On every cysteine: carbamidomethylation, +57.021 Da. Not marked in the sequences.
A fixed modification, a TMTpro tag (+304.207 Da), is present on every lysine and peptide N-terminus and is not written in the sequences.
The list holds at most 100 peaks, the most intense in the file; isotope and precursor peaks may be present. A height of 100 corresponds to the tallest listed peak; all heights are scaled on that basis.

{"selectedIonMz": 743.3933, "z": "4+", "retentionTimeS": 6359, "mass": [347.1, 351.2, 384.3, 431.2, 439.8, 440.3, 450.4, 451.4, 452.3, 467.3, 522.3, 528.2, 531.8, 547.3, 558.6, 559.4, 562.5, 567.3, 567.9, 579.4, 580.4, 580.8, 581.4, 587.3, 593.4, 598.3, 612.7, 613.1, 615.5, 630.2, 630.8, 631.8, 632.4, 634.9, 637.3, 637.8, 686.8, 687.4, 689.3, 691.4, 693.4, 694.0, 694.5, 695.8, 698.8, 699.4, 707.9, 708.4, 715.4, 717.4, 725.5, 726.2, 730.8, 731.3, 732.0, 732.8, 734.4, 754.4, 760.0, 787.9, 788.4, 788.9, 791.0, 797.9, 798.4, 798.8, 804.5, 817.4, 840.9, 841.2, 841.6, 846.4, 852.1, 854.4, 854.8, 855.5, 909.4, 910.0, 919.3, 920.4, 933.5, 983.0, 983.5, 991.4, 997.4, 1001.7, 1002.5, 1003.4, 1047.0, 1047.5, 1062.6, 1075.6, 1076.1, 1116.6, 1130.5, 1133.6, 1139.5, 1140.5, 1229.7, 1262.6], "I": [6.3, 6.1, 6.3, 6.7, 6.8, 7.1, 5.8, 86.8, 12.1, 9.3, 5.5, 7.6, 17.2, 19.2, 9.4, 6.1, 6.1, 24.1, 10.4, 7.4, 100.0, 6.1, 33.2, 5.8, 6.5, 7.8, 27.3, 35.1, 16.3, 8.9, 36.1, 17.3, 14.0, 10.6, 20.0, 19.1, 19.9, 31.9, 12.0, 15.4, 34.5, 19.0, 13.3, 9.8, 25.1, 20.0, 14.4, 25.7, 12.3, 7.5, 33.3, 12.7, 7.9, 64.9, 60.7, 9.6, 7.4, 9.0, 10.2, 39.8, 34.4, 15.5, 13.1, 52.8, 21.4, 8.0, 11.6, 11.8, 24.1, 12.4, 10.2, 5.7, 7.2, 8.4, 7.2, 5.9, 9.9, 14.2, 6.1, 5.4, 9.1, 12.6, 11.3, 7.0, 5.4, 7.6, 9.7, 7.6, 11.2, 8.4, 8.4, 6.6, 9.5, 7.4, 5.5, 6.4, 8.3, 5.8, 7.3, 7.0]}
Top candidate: GDITLEEAEQALQDFQGQLEK (0.99)
Calculated mass: 2969.5479 Da | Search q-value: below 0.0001 | Precursor neutral mass: 2969.544 Da | Stretches of unproven order: G1-T4, G17-Q18
Peaks accounted for:
y5++	439.8
y1+	451.4
y1+ isotope	452.3
y2+	580.4
y8++	634.9
b4+	691.4
y3+	693.4
b10++	695.8
b11++	731.3
b12++	787.9
y11++	791.0
b5+	804.5
b13++	852.1
b14++	909.4
b6+	933.5
b15++	983.0
b16++	1047.0
b7+	1062.6
b8+	1133.6
b18++	1139.5
b9+	1262.6

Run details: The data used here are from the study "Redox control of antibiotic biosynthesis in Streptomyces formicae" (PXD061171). The biological material was derived from Streptomyces formicae. Sample conditions: material: whole-cell biomass; medium: SFM agar; time: 5 days growth. The protease here was trypsin. Spectra from Orbitrap Eclipse, fragmentation method CID. MS2 resolution: low (0.5 m/z tolerance).